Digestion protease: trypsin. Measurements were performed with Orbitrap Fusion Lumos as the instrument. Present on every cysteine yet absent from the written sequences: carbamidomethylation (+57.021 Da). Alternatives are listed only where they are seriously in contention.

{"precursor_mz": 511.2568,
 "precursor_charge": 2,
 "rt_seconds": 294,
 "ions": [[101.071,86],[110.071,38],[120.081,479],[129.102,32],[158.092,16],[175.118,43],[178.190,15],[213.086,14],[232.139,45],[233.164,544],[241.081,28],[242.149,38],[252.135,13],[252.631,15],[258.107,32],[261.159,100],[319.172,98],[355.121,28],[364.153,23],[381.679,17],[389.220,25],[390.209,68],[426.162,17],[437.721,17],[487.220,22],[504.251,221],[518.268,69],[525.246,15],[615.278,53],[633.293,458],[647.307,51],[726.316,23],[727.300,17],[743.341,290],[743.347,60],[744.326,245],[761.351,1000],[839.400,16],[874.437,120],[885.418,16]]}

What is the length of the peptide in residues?
9 residues.

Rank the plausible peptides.
FLQENASGR [secure, 99%]

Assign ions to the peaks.
101.071 immonium Q
120.081 immonium F
158.092 y1-NH3
175.118 y1
232.139 y2
233.164 a2
242.149 int(LQ)
252.631 y5²⁺
258.107 int(QE)
261.159 b2
319.172 y3
389.220 b3
390.209 y4
437.721 y8²⁺
487.220 y5-NH3
504.251 y5
615.278 b5-NH3
633.293 y6
743.341 y7-H2O
744.326 y7-NH3
761.351 y7
874.437 y8

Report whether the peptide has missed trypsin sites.
It has none.

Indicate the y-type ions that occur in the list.
y1, y2, y3, y4, y5, y6, y7 and y8.

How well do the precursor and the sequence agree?
Taking 511.2567 as the calculated m/z, the error equals +0.2 ppm.